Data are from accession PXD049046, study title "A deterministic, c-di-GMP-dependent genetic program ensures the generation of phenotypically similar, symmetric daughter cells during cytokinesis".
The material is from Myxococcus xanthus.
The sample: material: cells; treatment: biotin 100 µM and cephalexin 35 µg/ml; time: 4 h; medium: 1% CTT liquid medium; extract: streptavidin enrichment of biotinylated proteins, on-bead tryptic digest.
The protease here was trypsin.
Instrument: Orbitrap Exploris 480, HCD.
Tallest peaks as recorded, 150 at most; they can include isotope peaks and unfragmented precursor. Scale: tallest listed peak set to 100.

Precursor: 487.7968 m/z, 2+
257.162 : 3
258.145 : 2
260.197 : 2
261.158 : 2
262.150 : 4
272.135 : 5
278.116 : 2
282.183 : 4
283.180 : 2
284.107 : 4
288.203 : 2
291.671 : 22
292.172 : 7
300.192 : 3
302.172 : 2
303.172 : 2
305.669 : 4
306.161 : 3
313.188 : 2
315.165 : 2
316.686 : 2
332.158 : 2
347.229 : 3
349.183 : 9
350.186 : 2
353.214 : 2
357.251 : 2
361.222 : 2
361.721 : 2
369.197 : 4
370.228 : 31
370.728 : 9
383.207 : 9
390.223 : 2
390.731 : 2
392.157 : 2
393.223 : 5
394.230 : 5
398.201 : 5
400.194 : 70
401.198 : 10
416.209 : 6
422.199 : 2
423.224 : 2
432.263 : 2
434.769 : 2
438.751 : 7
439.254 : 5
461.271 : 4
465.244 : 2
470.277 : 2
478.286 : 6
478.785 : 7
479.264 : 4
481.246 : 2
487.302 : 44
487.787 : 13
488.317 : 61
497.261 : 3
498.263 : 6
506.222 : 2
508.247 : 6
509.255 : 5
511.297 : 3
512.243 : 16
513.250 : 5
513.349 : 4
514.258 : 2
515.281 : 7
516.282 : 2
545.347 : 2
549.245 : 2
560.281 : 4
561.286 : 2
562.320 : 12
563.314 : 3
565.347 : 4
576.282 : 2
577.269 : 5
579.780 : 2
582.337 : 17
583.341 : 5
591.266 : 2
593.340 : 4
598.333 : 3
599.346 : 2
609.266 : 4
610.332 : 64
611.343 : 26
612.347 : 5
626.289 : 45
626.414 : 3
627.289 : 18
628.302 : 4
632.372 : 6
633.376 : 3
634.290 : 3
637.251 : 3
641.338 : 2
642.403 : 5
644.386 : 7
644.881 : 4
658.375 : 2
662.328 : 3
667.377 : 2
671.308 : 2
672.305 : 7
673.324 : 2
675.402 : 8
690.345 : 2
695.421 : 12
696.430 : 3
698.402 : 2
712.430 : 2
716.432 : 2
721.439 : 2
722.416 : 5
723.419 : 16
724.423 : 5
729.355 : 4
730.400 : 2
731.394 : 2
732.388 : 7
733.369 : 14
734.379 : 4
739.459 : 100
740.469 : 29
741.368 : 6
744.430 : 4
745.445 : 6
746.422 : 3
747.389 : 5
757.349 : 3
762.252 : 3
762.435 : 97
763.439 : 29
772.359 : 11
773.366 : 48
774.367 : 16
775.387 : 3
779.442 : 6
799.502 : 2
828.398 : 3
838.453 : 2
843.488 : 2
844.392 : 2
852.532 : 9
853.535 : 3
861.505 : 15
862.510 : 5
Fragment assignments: y7 762.435 | y7 iso1 763.439 | y8 861.505 | y5 562.320 | y6 675.402 | y8 iso1 862.510 | y7-18 744.430 | y4 461.271 | b3-18 282.183 | b3 300.192 | y3 347.229 | y8-18 843.488 | y6-17 658.375
Possible sequences:
1. IVSITNVTK 99%
Formula: C43H79N11O14; Calculated mass: 973.5808 Da; Error: -1.8 ppm; Matched intensity: 15%; Bonds covered: 6 of 8; Neutral mass: 973.579 Da